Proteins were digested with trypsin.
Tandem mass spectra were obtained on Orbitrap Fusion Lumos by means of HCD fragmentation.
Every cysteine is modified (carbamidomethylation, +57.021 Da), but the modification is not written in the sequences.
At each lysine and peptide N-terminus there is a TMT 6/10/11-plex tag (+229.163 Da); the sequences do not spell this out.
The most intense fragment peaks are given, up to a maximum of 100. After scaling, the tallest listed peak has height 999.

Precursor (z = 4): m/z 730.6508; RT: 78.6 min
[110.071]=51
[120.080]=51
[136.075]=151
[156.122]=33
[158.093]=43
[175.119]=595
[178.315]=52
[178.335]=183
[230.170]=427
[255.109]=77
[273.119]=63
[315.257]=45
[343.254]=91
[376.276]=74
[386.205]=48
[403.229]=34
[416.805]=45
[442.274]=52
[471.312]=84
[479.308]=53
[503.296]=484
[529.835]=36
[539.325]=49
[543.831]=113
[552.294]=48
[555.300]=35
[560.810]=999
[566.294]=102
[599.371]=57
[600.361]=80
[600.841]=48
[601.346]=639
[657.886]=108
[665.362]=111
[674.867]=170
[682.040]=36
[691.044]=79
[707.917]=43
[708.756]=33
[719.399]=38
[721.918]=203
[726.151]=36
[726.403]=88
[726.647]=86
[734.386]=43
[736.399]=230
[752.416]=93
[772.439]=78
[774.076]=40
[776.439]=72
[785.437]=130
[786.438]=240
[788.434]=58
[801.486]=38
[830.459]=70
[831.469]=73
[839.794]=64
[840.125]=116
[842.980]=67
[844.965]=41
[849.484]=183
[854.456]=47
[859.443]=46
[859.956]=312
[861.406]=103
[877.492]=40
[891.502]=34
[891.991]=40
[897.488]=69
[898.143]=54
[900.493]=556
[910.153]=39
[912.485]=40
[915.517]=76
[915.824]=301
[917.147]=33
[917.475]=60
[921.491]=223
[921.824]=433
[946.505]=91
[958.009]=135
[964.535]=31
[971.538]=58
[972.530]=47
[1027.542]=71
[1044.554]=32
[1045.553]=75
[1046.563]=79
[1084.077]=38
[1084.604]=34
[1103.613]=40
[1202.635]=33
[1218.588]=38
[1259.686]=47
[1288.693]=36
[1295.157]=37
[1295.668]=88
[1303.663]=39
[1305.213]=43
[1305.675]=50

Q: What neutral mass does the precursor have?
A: 2918.574 Da = 4 × (m/z − 1.00728).

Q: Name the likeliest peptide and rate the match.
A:
1. LQEKEDLQELN(deam)DRLAVYIDR (99%)

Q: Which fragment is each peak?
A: 175.119 = y1; 403.229 = y3; 566.294 = y4; 665.362 = y5; 736.399 = y6; 849.484 = y7; 503.296 = y8^2; 560.810 = y9^2; 674.867 = y11^2; 859.956 = y14^2; 917.475 = y15^2; 774.076 = y17^3; 343.254 = b1; 471.312 = b2; 600.361 = b3; 479.308 = b4^2; 543.831 = b5^2; 601.346 = b6^2; 657.886 = b7^2; 721.918 = b8^2; 786.438 = b9^2; 842.980 = b10^2; 900.493 = b11^2; 958.009 = b12^2; 691.044 = b13^3; 752.416 = b15^3; 785.437 = b16^3; 839.794 = b17^3; 877.492 = b18^3; 915.824 = b19^3; 158.093 = y1-17; 273.119 = y2-17; 386.205 = y3-17; 831.469 = y7-18; 552.294 = y9-17^2; 891.991 = b11-17^2; 1027.542 = b13-17^2; 1084.077 = b14-17^2; 315.257 = a1; 726.151 = p-18^4; 726.403 = p-17^4; 136.075 = Imm-Y; 230.170 = cleaved tag; 726.647 = p-17^4 13C; 840.125 = b17^3 13C

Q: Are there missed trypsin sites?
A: 2, located after K4 and R13.

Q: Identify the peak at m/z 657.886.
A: The peak at m/z 657.886 comes from b7^2, that is, the first 7 residues (LQEKEDL), charge 2+.